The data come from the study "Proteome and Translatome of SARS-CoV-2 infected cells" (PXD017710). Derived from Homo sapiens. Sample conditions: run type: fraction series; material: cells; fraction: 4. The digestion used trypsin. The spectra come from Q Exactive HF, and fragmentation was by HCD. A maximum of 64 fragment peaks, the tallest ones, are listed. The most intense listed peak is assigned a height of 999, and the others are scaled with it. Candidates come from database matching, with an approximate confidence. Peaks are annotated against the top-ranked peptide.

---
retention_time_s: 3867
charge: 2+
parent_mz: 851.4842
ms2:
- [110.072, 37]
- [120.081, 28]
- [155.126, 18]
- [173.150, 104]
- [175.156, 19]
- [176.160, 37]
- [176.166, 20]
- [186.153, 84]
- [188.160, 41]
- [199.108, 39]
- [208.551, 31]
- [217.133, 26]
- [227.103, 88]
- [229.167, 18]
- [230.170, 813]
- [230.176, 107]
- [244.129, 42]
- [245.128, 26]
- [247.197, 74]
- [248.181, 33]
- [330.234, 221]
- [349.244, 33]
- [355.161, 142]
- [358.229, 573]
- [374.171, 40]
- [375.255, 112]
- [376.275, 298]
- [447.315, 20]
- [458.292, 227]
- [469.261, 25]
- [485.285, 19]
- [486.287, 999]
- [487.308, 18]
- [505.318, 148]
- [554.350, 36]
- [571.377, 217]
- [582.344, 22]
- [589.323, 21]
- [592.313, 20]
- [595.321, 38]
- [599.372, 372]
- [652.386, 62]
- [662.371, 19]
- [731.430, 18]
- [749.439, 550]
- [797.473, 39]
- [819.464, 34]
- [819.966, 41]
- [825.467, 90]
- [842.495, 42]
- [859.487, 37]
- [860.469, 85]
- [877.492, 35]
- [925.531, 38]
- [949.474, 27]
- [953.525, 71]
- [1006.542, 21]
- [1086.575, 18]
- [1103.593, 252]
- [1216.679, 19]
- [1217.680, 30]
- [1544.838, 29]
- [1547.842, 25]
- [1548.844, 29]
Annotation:
120.081,immonium F
199.108,int(PE-CO)
217.133,int(PF-CO)
227.103,int(PE)
230.170,whole tag
245.128,int(PF)
330.234,a1
355.161,int(PEQ)
358.229,b1
374.171,int(PFE)
376.275,y1
458.292,a2
469.261,b2-NH3
486.287,b2
487.308,y2-H2O
505.318,y2
571.377,a3
582.344,b3-NH3
599.372,b3
652.386,y3
731.430,y4-H2O
749.439,y4
797.473,a5
825.467,b5
859.487,y5-H2O
860.469,y5-NH3
877.492,y5
925.531,a6
953.525,b6
1006.542,y6
1086.575,y7-NH3
1103.593,y7
1216.679,y8
Hits:
* (+229.16)-QQLPEQPFEK(+229.16), 99%
Modified residues: a TMT 6/10/11-plex tag on the N-terminus and a TMT 6/10/11-plex tag on K10 | Formula: C72[13C]8H126N16[15N]2O22 | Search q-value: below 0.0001 | From protein: 28S rRNA (cytosine(4447)-C(5))-methyltransferase (NOP2, P46087) | Position in protein: 758-767 | Taxon: Homo sapiens | Observed mass: 1700.954 Da